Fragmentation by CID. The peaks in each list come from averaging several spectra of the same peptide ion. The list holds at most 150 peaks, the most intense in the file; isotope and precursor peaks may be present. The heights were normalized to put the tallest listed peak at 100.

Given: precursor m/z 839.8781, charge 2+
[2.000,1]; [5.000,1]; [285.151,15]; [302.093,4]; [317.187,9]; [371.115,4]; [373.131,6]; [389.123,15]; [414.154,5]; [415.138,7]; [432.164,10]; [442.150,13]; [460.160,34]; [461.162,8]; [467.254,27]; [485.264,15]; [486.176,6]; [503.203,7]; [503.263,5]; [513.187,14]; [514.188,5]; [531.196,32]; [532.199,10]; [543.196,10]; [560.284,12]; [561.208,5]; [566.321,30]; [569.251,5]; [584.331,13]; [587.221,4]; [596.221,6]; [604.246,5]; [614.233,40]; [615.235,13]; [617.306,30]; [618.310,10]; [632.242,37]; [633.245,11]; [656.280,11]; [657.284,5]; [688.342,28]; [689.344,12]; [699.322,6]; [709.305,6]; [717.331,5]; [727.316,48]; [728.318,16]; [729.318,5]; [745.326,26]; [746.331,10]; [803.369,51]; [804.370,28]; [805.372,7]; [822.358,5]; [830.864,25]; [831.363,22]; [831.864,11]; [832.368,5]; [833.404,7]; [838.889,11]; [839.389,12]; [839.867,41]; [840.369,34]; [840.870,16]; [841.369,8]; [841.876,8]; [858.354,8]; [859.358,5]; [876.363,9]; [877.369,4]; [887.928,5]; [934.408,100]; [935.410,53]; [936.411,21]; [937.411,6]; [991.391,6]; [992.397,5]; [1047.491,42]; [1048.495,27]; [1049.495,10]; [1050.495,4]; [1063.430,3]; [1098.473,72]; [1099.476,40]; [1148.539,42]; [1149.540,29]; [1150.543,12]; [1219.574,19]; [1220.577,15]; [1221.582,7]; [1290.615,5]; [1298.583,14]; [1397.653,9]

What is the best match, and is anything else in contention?
1. ASDDAATIMDAGGWAAR	0.99

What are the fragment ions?
317.187 y3; 503.263 y4; 560.284 y5; 617.306 y6; 688.342 y7; 803.369 y8; 934.408 y9; 1047.491 y10; 1148.539 y11; 1219.574 y12; 1290.615 y13; 389.123 b4; 460.160 b5; 531.196 b6; 632.242 b7; 745.326 b8; 876.363 b9; 991.391 b10; 371.115 b4-H2O; 442.150 b5-H2O; 513.187 b6-H2O; 614.233 b7-H2O; 727.316 b8-H2O; 858.354 b9-H2O; 432.164 a5; 503.203 a6; 604.246 a7; 717.331 a8; 830.864 p-H2O++; 839.867 p++; 302.093 internal-DDA; 373.131 internal-DDAA; 461.162 b5 isotope; 514.188 b6-H2O isotope; 532.199 b6 isotope; 615.235 b7-H2O isotope; 618.310 y6 isotope; 633.245 b7 isotope; 689.344 y7 isotope; 728.318 b8-H2O isotope; 729.318 b8-H2O 2nd isotope; 746.331 b8 isotope; 804.370 y8 isotope; 805.372 y8 2nd isotope; 831.363 p-H2O++ isotope; 831.864 p-H2O++ 2nd isotope; 832.368 p-H2O++ 3rd isotope; 840.369 p++ isotope; 840.870 p++ 2nd isotope; 841.369 p++ 3rd isotope; 859.358 b9-H2O isotope; 877.369 b9 isotope; 935.410 y9 isotope; 936.411 y9 2nd isotope; 937.411 y9 3rd isotope; 992.397 b10 isotope; 1048.495 y10 isotope; 1049.495 y10 2nd isotope; 1050.495 y10 3rd isotope; 1149.540 y11 isotope; 1150.543 y11 2nd isotope; 1220.577 y12 isotope; 1221.582 y12 2nd isotope

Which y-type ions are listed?
y3, y4, y5, y6, y7, y8, y9, y10, y11, y12 and y13.

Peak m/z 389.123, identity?
That peak, m/z 389.123, is b4: the first 4 residues (ASDD), charge 1+.

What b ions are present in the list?
b4, b5, b6, b7, b8, b9 and b10.